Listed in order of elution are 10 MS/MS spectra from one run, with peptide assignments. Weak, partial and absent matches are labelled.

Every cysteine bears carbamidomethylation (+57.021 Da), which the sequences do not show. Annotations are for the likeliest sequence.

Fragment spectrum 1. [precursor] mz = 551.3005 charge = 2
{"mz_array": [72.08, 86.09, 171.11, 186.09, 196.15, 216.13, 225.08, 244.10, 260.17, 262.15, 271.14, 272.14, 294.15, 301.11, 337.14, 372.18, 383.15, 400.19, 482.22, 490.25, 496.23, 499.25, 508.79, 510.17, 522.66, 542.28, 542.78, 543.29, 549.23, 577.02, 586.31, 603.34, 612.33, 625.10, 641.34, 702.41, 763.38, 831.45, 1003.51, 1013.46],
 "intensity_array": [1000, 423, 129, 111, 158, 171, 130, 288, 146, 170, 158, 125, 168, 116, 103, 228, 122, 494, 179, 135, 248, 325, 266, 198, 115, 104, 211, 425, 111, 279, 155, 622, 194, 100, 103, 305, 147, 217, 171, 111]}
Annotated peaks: 72.08 [imm V], 603.34 [y6], 400.19 [b4], 86.09 [imm L/I], 499.25 [b5], 702.41 [y7], 831.45 [y8], 542.78 [precursor-NH3++], 612.33 [b6], 482.22 [b5-NH3], 216.13 [y2-H2O], 271.14 [b3], 586.31 [y6-NH3], 490.25 [y5], 383.15 [b4-NH3], 186.09 [internal GQ], 542.28 [precursor-H2O++]
Best match: VGNEVLGQASK
ID confidence: 0.90
Chemical formula: C46H80N14O17 | Residues the ladder does not order: V1-N3, G7-K11

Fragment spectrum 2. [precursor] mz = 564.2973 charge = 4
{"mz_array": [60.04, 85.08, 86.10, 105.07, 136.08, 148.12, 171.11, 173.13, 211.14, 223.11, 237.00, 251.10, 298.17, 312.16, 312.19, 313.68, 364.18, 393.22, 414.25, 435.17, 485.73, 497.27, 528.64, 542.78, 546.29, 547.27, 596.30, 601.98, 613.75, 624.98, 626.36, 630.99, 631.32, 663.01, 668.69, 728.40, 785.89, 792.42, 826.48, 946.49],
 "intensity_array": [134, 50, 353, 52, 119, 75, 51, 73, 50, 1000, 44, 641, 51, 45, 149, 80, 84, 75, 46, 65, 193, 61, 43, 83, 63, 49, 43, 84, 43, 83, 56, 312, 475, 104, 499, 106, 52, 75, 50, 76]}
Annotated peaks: 223.11 [a2], 251.10 [b2], 668.69 [y19+++], 631.32 [y18+++ iso1], 86.10 [imm L/I], 630.99 [y18+++], 60.04 [a1], 136.08 [imm Y], 728.40 [y14++], 601.98 [y17+++], 364.18 [b3], 313.68 [y6++], 792.42 [y15++], 626.36 [y6], 826.48 [y8]
Best match: SYISGYQASKDDITVHAALSK
ID confidence: 0.90
Chemical formula: C99H156N26O34 | Residues the ladder does not order: S1-Y2, G5-Y6, A8-I13, T14-V15, H16-K21

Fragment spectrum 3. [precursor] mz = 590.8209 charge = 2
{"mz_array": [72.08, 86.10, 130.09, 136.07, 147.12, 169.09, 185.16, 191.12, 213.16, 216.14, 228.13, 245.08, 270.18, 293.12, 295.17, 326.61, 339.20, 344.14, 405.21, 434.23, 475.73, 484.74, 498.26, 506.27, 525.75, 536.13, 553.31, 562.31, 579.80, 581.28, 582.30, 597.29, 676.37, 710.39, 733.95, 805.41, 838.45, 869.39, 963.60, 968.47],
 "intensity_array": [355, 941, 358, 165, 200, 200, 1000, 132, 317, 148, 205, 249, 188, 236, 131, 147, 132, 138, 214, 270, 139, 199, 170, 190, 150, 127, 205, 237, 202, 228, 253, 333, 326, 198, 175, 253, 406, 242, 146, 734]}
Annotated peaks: 185.16 [a2], 86.10 [imm L/I], 968.47 [y8], 130.09 [y1-NH3], 72.08 [imm V], 676.37 [y6], 213.16 [b2], 582.30 [precursor-NH3++], 805.41 [y7], 405.21 [y3-H2O], 147.12 [y1], 484.74 [y8++], 136.07 [imm Y], 475.73 [y8-H2O++]
Best match: LVYEPVGFEK
ID confidence: 0.90
Chemical formula: C57H85N11O16 | Residues the ladder does not order: L1-V2, P5-E9

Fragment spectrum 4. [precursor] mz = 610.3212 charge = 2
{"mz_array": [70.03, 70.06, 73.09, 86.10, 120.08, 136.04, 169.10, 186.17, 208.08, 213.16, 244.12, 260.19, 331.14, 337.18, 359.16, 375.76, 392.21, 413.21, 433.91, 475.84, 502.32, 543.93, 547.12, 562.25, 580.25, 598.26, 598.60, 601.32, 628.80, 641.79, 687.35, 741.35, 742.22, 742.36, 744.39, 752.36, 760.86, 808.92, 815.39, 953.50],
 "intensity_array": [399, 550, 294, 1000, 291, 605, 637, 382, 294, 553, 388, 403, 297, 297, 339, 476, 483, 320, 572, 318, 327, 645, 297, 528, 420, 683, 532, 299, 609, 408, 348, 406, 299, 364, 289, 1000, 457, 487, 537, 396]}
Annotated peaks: 86.10 [imm L/I], 752.36 [y6], 169.10 [b2], 70.06 [imm P], 601.32 [precursor-H2O++], 337.18 [b4-H2O], 120.08 [imm F]
Best match: APVSLPMETFK
ID confidence: 0.60

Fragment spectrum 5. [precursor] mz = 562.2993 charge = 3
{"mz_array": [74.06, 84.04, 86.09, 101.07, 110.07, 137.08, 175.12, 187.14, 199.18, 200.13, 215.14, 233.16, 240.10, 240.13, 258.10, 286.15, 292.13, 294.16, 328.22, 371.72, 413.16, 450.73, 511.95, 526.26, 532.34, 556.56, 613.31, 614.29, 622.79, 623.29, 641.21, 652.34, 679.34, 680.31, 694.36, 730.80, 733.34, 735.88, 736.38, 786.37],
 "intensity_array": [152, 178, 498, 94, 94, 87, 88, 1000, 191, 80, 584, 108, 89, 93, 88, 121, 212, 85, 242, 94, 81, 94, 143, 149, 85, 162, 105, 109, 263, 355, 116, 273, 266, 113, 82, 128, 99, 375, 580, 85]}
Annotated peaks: 187.14 [a2], 215.14 [b2], 736.38 [y11++ iso1], 86.09 [imm L/I], 735.88 [y11++], 623.29 [y9++ iso1], 679.34 [y10++], 622.79 [y9++], 328.22 [b3], 292.13 [internal QY], 84.04 [imm E-H2O], 74.06 [a1], 110.07 [imm H], 101.07 [imm Q], 175.12 [y1], 294.16 [y2-H2O]
Best match: TLLLEQYDFLHHR
ID confidence: 0.90
Chemical formula: C78H117N21O21 | Residues the ladder does not order: T1-L2, E5-H12

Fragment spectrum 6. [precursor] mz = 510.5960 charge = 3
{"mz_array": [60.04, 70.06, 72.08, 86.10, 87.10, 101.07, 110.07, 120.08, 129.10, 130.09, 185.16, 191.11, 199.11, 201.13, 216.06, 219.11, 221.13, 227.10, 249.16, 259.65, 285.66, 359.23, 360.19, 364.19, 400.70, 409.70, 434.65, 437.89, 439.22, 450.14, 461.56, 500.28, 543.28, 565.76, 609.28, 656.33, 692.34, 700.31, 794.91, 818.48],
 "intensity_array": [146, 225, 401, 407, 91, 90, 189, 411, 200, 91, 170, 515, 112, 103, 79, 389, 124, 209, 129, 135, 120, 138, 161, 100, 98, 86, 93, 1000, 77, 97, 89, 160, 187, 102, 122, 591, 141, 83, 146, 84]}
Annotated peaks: 437.89 [y11+++], 656.33 [y11++], 191.11 [a2], 120.08 [imm F], 86.10 [imm L/I], 72.08 [imm V], 219.11 [b2], 70.06 [imm P], 129.10 [y1-H2O], 110.07 [imm H], 543.28 [y9++], 692.34 [b12++], 130.09 [y1-NH3]
Best match: FAPELEHLVDMTK
ID confidence: 0.90
Chemical formula: C69H108N16O21S | Residues the ladder does not order: F1-A2, P3-E4, L5-T12

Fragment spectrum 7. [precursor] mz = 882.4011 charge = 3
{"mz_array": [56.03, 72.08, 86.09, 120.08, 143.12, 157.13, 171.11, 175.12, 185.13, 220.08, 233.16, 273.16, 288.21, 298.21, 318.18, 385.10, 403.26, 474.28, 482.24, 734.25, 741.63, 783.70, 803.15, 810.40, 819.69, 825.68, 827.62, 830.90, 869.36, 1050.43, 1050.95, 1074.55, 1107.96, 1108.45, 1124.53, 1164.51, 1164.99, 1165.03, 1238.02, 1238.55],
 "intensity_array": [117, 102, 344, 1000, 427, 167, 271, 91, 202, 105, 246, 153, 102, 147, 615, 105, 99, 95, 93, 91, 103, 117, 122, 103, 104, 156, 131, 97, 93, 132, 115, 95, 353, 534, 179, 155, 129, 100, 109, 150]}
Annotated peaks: 120.08 [imm F], 318.18 [b3], 143.12 [a2], 1107.96 [y17++], 86.09 [imm L/I], 171.11 [b2], 825.68 [y19+++], 1164.51 [b10], 1050.43 [y16++], 1238.02 [y19++], 474.28 [y3], 482.24 [y7++], 175.12 [y1]
Best match: GLFIDSCYAHCQTEMQETWLR
ID confidence: 0.90
Chemical formula: C114H169N31O36S3 | Residues the ladder does not order: G1-L2, S6-H10, C11-E14, M15-T18, W19-L20

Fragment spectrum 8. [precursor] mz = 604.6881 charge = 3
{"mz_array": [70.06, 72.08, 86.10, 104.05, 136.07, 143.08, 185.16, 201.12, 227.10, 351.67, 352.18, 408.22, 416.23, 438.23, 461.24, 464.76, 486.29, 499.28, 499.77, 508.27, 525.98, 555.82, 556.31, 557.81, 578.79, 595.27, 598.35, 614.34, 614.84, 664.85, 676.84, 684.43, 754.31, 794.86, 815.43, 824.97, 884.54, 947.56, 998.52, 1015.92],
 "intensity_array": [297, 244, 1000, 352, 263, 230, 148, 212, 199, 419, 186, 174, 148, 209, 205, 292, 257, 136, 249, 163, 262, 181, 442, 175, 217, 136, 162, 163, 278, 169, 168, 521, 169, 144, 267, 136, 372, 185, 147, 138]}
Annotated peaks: 86.10 [imm L/I], 684.43 [y6], 556.31 [b10-NH3++], 351.67 [b6++], 884.54 [y8], 104.05 [imm M], 70.06 [imm P], 464.76 [b8++], 815.43 [b7], 486.29 [y4], 499.77 [b9-NH3++], 72.08 [imm V], 201.12 [internal LS], 555.82 [b10-H2O++], 408.22 [b7++], 508.27 [b9++], 614.34 [b11++], 998.52 [b9-NH3], 824.97 [b15-NH3++]
Best match: YRPGMPILSIVVPEIK
ID confidence: 0.90
Chemical formula: C85H142N20O21S | Residues the ladder does not order: Y1-P6, P13-K16

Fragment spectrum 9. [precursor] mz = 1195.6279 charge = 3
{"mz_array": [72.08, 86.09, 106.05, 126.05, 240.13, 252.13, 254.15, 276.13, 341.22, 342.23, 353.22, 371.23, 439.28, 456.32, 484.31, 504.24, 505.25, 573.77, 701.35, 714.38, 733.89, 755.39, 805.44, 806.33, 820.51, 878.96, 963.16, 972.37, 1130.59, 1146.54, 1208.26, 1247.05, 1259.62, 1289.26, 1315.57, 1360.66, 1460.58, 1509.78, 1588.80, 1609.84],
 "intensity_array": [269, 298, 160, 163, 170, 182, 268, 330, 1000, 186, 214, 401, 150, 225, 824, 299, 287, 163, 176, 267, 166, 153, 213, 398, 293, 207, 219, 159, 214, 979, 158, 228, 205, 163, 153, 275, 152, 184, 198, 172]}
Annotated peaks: 341.22 [y3], 1146.54 [y10], 484.31 [b5], 371.23 [b4], 276.13 [internal FQ], 504.24 [internal FQID], 86.09 [imm L/I], 1360.66 [y12], 72.08 [imm V], 714.38 [y6], 353.22 [b4-H2O], 1259.62 [y11], 1588.80 [y14], 1509.78 [b16], 252.13 [internal PGP], 573.77 [y10++]
Best match: LVGTIPGPIGTPYEGGVFQIDITLPDGYPFEPPK
ID confidence: 0.90
Chemical formula: C170H254N36O49 | Residues the ladder does not order: L1-T4, P6-G16, V17-I20, D21-I22, P25-Y28, P29-E31, P32-K34

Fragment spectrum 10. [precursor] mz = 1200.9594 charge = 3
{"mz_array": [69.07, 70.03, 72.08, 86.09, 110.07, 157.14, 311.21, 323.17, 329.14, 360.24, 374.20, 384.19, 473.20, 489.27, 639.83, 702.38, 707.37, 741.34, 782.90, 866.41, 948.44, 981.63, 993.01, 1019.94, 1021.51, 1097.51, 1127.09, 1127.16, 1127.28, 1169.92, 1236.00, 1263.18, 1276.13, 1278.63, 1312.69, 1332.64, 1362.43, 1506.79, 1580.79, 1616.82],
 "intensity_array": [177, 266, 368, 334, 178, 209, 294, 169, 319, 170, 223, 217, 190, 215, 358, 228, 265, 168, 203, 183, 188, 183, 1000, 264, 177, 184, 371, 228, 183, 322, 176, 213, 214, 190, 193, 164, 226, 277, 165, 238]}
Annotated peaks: 993.01 [y17++], 72.08 [imm V], 639.83 [y10++], 86.09 [imm L/I], 329.14 [b3], 1616.82 [b15], 702.38 [b6], 374.20 [internal LPY], 489.27 [internal DLFL], 1278.63 [b11], 323.17 [internal PPQ], 1332.64 [b12-NH3]
Best match: VNDLFLNYADLAGPIPPQVGDLPYLETLMFHK
ID confidence: 0.60

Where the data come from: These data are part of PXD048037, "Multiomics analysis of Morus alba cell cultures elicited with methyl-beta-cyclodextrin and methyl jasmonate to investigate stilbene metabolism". The biological source of the sample is Morus alba. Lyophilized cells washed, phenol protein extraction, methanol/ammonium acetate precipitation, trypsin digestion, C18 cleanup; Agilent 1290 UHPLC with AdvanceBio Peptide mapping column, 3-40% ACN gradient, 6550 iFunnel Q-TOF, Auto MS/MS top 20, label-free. Recorded for this sample: material: suspension culture cells; extract: total protein, phenol extraction, tryptic digest; treatment: control (unelicited); time: 24 h. Proteolytic enzyme: trypsin. Measured on 6550 iFunnel Q-TOF LC/MS (CID).